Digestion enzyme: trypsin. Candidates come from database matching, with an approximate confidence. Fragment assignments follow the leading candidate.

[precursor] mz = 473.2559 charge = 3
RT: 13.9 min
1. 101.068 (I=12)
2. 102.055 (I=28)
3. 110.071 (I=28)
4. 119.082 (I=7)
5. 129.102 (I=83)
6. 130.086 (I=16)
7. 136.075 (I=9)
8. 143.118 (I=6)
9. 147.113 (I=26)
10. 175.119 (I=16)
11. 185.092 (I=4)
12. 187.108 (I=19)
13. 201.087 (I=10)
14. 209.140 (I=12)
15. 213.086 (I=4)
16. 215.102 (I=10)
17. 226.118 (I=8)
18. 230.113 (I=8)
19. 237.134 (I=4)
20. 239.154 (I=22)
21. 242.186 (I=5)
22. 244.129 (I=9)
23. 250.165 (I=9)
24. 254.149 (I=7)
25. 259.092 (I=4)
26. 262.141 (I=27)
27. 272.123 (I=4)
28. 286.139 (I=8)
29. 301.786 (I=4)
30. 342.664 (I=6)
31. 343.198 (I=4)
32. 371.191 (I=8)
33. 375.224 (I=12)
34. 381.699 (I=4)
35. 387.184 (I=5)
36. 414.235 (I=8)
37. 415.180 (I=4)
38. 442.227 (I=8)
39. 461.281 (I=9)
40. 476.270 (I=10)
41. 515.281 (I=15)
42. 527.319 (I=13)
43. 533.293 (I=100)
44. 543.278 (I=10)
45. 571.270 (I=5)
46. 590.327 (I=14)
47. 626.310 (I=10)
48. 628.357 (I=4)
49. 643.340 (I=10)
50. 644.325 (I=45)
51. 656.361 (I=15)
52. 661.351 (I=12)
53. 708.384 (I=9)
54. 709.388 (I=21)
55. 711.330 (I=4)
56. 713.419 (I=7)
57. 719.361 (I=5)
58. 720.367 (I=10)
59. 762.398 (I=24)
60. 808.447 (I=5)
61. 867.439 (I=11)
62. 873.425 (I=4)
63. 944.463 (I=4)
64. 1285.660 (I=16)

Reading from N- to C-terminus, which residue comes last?
K, lysine.

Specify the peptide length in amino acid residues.
13 residues long.

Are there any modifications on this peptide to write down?
No, none.

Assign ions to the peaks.
102.055 (imm E); 129.102 (y1-H2O); 130.086 (y1-NH3); 147.113 (y1); 187.108 (int DV-CO); 201.087 (int AE); 215.102 (int DV); 230.113 (int TQ); 242.186 (b2); 244.129 (y2-H2O); 262.141 (y2); 286.139 (int DVA); 343.198 (int KDV); 375.224 (y3); 381.699 (y7++); 414.235 (int KDVA); 415.180 (int DVAE); 476.270 (y4); 515.281 (y5-H2O); 527.319 (b5); 533.293 (y5); 643.340 (y6-H2O); 644.325 (y6-NH3); 656.361 (b6); 661.351 (y6); 762.398 (y7); 873.425 (y8-H2O); 944.463 (y9-H2O)

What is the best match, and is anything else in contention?
IKDVAETQGTLDK 0.99

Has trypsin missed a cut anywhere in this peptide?
Cleavage was missed after K2, for a total of 1.

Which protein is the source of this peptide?
Nucleoporin Nup159/Nup146 N-terminal domain-containing protein (SMACR_04904, A0A8S8ZPS7), residues 1238 to 1250.

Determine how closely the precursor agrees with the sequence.
Taking 473.2560 as the calculated m/z, the error equals -0.1 ppm.

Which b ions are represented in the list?
b2, b5 and b6.